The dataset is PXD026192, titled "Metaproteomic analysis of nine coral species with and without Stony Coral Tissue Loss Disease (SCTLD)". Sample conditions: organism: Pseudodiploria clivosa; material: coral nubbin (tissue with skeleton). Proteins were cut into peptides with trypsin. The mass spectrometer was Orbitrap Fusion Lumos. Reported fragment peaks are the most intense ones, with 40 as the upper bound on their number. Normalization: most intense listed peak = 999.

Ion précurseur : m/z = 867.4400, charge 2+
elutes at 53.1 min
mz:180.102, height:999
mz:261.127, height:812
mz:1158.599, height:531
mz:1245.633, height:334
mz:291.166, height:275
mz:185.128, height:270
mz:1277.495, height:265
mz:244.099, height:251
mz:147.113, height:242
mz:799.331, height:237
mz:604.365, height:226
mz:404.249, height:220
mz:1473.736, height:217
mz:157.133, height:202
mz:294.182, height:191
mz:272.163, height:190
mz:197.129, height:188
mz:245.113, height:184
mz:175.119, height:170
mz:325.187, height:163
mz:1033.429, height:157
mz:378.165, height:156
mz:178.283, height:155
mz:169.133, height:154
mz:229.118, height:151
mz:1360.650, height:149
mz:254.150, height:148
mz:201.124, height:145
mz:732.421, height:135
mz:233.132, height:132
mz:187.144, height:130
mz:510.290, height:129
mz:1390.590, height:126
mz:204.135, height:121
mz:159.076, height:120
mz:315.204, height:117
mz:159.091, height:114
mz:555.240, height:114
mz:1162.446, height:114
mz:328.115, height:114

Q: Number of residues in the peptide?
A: Its length is 16 residues.

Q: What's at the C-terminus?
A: Lysine (K).

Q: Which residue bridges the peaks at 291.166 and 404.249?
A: Between the peaks lies a gap of 113.083, matching leucine or isoleucine (L/I), for which the residue mass is 113.084.

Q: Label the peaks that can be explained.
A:
147.11	y1 +K
204.14	y2 +G
291.17	y3 +S
404.25	y4 +I
604.37	y6 +SI
732.42	y7 +Q
1158.60	y11
1245.63	y12 +S
1360.65	y13 +N[+0.9840]
1473.74	y14 +L
261.13	b2 +IM[+15.9949]
197.13	b2-CH4SO
233.13	a2
328.12	internal-PDD
555.24	internal-PDDVQ

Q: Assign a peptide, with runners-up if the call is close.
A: IM[+15.9949]LN[+0.9840]SPDDVQSIISGK
How sure: 99%
Also possible: n/a

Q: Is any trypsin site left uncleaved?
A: Missed sites: 0.

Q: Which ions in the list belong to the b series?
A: b2.

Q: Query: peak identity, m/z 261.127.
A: That peak, m/z 261.127, is b2: the first 2 residues (IM), charge 1+.